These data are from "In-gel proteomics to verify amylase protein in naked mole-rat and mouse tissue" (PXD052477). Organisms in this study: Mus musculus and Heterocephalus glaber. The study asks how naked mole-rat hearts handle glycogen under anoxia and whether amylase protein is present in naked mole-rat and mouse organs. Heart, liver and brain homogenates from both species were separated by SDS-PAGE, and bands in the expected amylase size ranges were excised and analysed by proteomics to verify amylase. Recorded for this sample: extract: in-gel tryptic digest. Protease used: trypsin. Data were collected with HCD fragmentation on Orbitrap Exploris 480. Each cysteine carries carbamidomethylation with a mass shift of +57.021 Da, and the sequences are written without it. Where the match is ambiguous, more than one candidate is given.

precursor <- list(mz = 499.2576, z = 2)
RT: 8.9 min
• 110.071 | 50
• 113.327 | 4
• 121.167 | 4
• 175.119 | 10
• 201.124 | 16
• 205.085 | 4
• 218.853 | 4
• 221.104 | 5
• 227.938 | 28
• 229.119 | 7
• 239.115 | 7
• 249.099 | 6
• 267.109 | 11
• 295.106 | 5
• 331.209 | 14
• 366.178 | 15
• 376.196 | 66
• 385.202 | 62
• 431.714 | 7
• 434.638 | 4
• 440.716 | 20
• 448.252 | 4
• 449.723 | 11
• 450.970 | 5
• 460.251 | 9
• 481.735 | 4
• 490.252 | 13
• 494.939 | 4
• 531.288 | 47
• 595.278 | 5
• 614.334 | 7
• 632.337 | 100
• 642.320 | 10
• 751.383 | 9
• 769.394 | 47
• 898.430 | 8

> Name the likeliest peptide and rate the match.
VEHTAEGVR, 0.99

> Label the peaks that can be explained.
ion	m/z
y1	175.119
y3	331.209
y4	460.251
y5	531.288
y6	632.337
y7	769.394
y7²⁺	385.202
y8	898.430
y8²⁺	449.723
b2	229.119
b3	366.178
y7-H2O	751.383
y7-H2O²⁺	376.196
y8-H2O²⁺	440.716
a2	201.124
prec-H2O²⁺	490.252
int HT-H2O	221.104
int HT	239.115
int EH-H2O	249.099
int EH	267.109
imm. H	110.071

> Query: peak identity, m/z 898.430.
The signal at m/z 898.430 is annotated y8: the last 8 residues (EHTAEGVR), charge 1+.

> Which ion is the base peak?
m/z 632.337 is labelled y6, which refers to the last 6 residues (TAEGVR), charge 1+.

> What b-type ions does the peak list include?
b2 and b3.

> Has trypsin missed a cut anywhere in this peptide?
No, none.